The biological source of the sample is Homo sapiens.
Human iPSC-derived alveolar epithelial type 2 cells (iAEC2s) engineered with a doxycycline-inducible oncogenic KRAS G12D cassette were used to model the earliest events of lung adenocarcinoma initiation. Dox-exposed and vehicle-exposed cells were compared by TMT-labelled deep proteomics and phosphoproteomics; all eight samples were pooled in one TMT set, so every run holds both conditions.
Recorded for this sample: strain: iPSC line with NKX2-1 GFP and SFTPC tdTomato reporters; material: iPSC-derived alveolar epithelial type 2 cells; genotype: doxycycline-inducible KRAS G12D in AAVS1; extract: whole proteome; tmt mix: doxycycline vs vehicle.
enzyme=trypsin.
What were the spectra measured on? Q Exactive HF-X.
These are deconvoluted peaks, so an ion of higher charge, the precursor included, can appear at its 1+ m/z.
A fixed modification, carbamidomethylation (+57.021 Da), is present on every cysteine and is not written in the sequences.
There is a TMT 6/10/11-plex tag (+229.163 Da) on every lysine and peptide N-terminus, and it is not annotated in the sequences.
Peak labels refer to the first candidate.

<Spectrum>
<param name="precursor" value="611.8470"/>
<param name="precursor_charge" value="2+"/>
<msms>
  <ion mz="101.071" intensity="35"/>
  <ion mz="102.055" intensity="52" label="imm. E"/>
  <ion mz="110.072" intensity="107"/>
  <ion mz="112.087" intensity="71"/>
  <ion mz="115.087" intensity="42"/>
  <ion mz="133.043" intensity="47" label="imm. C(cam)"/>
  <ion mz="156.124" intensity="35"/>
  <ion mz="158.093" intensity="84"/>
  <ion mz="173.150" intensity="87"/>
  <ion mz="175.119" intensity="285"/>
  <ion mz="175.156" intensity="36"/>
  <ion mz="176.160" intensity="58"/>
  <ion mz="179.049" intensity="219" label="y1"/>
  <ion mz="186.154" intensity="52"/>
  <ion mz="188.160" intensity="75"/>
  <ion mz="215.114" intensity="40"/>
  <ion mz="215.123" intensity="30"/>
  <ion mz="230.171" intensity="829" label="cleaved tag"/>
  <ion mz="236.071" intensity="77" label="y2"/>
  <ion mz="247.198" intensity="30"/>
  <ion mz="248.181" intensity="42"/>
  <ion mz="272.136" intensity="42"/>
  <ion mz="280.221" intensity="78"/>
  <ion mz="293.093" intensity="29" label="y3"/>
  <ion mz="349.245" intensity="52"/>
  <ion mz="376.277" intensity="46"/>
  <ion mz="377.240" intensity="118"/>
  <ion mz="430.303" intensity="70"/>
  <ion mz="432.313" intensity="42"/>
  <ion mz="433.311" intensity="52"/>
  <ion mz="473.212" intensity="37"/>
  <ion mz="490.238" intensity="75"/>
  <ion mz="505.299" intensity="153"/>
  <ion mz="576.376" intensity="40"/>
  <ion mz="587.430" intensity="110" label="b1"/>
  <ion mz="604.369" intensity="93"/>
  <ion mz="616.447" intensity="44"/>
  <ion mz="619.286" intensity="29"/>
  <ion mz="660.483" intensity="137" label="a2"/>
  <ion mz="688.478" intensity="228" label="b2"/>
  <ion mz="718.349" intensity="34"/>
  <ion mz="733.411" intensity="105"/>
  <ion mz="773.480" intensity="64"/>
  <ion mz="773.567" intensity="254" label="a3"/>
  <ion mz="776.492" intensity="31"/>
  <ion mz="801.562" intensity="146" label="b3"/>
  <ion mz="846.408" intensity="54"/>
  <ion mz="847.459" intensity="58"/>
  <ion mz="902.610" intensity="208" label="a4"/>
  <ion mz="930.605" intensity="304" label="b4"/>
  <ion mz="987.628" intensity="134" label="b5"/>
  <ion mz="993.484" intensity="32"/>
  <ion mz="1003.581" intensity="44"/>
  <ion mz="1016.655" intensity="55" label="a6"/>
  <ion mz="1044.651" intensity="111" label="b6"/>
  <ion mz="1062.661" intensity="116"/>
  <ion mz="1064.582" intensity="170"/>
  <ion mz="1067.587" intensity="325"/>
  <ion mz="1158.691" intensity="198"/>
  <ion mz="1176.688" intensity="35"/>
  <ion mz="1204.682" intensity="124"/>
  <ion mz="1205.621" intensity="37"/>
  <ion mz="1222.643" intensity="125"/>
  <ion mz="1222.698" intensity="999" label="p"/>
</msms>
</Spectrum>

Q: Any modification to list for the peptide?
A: No modifications to list.

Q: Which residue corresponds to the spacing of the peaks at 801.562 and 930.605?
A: Difference 129.043, in line with glutamate (E) (residue mass 129.043).

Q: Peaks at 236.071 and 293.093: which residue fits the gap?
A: Peak-to-peak difference 57.022; matches glycine (G), residue mass 57.021.

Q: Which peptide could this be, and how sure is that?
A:
* KTLEGGC, probability 98%

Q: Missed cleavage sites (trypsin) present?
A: missed=1; after K1.

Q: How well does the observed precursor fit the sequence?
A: The error is +0.1 ppm, given a calculated m/z of 611.8469.

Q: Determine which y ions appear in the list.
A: y1, y2 and y3.